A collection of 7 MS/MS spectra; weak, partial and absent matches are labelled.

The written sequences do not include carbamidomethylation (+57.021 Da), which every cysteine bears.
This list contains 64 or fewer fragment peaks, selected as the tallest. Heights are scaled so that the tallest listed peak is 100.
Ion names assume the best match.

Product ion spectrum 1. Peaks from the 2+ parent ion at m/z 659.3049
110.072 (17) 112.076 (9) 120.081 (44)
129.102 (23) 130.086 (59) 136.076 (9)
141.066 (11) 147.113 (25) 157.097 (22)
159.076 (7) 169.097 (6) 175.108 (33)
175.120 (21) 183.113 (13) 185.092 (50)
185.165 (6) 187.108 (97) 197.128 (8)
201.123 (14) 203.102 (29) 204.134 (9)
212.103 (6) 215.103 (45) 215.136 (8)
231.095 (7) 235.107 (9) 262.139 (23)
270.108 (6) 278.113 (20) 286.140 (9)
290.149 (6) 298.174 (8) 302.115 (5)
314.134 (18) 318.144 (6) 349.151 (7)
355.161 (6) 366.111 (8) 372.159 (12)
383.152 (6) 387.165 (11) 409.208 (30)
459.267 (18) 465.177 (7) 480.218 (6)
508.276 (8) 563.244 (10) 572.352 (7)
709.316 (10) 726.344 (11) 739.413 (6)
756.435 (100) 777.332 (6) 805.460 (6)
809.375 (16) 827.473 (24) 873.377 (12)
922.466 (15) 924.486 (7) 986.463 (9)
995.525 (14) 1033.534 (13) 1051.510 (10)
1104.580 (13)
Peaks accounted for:
m/z 147.113: y1
m/z 262.139: y2
m/z 409.208: y3
m/z 508.276: y4
m/z 726.344: y5
m/z 873.377: y6
m/z 986.463: y7
m/z 203.102: b2
m/z 129.102: y1-18
m/z 130.086: y1-17
m/z 709.316: y5-17
m/z 355.161: y5-17^2
m/z 922.466: y7-64
m/z 1051.510: y8-64
m/z 185.092: b2-18
m/z 314.134: b3-18
m/z 175.108: a2
m/z 465.177: internal M[+15.9949]W[+31.9898]V
m/z 120.081: immonium F
Possible identities:
  TTELM[+15.9949]W[+31.9898]VFDK (confidence 90%)

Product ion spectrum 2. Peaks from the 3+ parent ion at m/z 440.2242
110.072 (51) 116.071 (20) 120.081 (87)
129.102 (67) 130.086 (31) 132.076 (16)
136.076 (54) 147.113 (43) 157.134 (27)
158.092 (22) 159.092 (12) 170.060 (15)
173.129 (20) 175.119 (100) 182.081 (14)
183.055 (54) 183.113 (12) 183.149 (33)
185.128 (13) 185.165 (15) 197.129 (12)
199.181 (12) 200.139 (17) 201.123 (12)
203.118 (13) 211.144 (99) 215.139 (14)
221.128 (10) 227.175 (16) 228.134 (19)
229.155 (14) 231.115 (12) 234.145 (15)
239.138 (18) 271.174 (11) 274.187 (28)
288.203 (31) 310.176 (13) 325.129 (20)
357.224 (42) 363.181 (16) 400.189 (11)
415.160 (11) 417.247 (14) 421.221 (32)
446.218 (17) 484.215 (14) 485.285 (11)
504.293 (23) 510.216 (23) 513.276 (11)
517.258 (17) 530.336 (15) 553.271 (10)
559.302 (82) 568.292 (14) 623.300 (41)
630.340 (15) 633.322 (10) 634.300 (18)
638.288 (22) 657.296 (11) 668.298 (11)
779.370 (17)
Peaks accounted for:
m/z 175.119: y1
m/z 288.203: y2
m/z 417.247: y3
m/z 530.336: y4
m/z 517.258: y8^2
m/z 400.189: b3
m/z 657.296: b5
m/z 158.092: y1-17
m/z 271.174: y2-17
Possible identities:
  QRDQEMLELR with an M+1 precursor (confidence 90%)

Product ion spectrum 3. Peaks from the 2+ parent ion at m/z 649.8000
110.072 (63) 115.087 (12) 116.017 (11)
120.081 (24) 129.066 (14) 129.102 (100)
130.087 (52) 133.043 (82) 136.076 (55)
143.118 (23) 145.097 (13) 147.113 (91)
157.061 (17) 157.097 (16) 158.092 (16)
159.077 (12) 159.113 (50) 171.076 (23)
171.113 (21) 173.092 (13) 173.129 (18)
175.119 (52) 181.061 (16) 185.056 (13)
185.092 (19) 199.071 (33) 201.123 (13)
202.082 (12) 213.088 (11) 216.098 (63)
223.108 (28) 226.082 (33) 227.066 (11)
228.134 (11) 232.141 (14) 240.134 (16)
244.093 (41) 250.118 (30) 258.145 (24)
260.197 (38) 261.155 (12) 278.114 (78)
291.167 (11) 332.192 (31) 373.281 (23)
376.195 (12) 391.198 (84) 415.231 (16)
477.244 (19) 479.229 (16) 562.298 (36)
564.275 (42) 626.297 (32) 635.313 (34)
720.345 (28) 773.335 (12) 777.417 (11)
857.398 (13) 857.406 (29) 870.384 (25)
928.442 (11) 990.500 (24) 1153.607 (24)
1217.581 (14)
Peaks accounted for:
m/z 147.113: y1
m/z 332.192: y3
m/z 479.229: y4
m/z 626.297: y5
m/z 244.093: b2
m/z 129.102: y1-18
m/z 130.087: y1-17
m/z 258.145: y2-17
m/z 415.231: y4-64
m/z 562.298: y5-64
m/z 990.500: y9-64
m/z 226.082: b2-18
m/z 227.066: b2-17
m/z 216.098: a2
m/z 120.081: immonium F
Possible identities:
  NESNNLFM[+15.9949]GQK with an M+1 precursor (confidence 99%)

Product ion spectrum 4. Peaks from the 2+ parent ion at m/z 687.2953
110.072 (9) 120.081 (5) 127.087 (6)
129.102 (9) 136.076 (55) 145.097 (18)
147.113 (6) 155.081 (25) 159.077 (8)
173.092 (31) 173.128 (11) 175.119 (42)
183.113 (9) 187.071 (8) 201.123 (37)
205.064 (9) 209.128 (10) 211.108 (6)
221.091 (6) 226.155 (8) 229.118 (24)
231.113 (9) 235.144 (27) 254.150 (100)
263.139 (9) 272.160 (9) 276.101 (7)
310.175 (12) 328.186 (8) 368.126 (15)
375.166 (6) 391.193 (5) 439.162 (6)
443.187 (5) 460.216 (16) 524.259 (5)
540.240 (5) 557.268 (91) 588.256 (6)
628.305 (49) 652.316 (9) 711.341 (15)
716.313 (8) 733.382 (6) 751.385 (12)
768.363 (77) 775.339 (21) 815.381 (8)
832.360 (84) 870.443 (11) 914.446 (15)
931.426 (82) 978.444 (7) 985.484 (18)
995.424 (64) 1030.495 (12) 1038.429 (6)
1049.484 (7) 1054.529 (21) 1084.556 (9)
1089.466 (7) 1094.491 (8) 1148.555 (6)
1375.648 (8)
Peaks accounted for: none
Possible identities: unassigned

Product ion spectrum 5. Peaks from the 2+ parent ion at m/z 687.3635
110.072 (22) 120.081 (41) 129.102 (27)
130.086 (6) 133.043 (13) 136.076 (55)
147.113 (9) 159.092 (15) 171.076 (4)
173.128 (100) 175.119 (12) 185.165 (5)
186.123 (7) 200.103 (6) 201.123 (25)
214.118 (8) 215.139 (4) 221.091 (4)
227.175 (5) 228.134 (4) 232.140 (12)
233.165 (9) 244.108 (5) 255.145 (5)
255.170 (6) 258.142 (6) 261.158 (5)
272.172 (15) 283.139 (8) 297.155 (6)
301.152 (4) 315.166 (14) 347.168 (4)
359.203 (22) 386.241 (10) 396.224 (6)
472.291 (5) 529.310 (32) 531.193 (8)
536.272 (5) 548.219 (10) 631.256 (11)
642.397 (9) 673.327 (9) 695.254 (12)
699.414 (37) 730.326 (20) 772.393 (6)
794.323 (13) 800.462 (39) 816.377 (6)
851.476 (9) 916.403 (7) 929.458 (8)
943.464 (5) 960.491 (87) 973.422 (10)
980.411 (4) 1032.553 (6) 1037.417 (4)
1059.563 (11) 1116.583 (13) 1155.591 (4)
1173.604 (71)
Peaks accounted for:
m/z 175.119: y1
m/z 272.172: y2
m/z 359.203: y3
m/z 472.291: y4
m/z 529.310: y5
m/z 642.397: y6
m/z 699.414: y7
m/z 800.462: y8
m/z 960.491: y9
m/z 1059.563: y10
m/z 1116.583: y11
m/z 1173.604: y12
m/z 201.123: b2
m/z 258.142: b3
m/z 315.166: b4
m/z 255.145: y2-17
m/z 943.464: y9-17
m/z 1155.591: y12-18
m/z 297.155: b4-18
m/z 396.224: b5-18
m/z 173.128: a2
m/z 214.118: internal GGV
m/z 228.134: internal IGG
m/z 133.043: immonium C(cam)
Possible identities:
  SIGGVCTGLGLSPR (confidence 99%)

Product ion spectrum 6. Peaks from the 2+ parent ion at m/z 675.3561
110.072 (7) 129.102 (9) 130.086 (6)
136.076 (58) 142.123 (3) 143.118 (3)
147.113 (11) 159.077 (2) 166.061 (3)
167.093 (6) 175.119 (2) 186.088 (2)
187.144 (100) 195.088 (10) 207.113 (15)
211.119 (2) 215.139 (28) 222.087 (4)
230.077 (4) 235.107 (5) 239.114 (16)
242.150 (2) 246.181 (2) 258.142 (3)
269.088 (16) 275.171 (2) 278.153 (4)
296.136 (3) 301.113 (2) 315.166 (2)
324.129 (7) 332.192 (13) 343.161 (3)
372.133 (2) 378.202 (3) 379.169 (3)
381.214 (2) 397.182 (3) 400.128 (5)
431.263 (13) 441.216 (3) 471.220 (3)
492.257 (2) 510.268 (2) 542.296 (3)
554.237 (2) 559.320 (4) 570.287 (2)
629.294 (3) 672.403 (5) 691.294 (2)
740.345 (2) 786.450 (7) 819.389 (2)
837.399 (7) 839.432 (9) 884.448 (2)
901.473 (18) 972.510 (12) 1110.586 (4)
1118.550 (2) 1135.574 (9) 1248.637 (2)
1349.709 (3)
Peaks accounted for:
m/z 147.113: y1
m/z 275.171: y2
m/z 332.192: y3
m/z 431.263: y4
m/z 559.320: y5
m/z 672.403: y6
m/z 786.450: y7
m/z 901.473: y8
m/z 972.510: y9
m/z 1135.574: y10
m/z 215.139: b2
m/z 378.202: b3
m/z 129.102: y1-18
m/z 130.086: y1-17
m/z 258.142: y2-17
m/z 315.166: y3-17
m/z 542.296: y5-17
m/z 884.448: y8-17
m/z 1118.550: y10-17
m/z 187.144: a2
m/z 1349.709: precursor
m/z 186.088: internal GQ
m/z 207.113: internal YA-28
m/z 230.077: internal N[+0.9840]N
m/z 235.107: internal YA
m/z 242.150: internal LQ
m/z 301.113: internal AN[+0.9840]N
m/z 343.161: internal N[+0.9840]NL
m/z 471.220: internal N[+0.9840]NLQ
m/z 136.076: immonium Y
Possible identities:
  TIYAN[+0.9840]NLQVGQK (confidence 95%)

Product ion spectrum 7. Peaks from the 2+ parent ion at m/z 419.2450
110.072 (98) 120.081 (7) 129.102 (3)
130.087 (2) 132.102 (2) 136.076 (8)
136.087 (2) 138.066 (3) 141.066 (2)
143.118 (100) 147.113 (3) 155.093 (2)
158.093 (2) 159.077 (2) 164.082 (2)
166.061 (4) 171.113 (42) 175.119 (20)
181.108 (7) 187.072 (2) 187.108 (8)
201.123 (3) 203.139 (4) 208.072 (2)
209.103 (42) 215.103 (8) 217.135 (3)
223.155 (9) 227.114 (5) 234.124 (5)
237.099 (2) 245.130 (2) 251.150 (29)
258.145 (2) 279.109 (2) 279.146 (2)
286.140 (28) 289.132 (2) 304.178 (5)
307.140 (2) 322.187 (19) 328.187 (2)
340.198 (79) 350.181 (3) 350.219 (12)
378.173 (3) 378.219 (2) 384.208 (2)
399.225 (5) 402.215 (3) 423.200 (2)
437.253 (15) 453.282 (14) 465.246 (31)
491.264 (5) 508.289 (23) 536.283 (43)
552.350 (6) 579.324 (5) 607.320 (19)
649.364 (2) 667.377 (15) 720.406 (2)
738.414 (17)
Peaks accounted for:
m/z 132.102: y1
m/z 203.139: y2
m/z 340.198: y3
m/z 453.282: y4
m/z 552.350: y5
m/z 667.377: y6
m/z 738.414: y7
m/z 171.113: b2
m/z 286.140: b3
m/z 322.187: y3-18
m/z 649.364: y6-18
m/z 720.406: y7-18
m/z 143.118: a2
m/z 258.145: a3
m/z 159.077: internal AD-28
m/z 181.108: internal HA-28
m/z 187.072: internal AD
m/z 187.108: internal DV-28
m/z 209.103: internal HA
m/z 215.103: internal DV
m/z 223.155: internal LH-28
m/z 251.150: internal LH
m/z 328.187: internal DVL
m/z 350.219: internal VLH
m/z 399.225: internal ADVL
m/z 465.246: internal DVLH
m/z 110.072: immonium H
Possible identities:
  VADVLHAL (confidence 99%)

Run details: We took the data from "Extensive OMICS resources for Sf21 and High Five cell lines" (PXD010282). Species listed for the study: Spodoptera frugiperda and Trichoplusia ni. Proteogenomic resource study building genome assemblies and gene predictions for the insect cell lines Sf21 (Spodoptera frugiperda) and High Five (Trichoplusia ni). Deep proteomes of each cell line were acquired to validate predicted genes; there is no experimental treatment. Cleavage enzyme: trypsin. These are deconvoluted peaks, so an ion of higher charge, the precursor included, can appear at its 1+ m/z.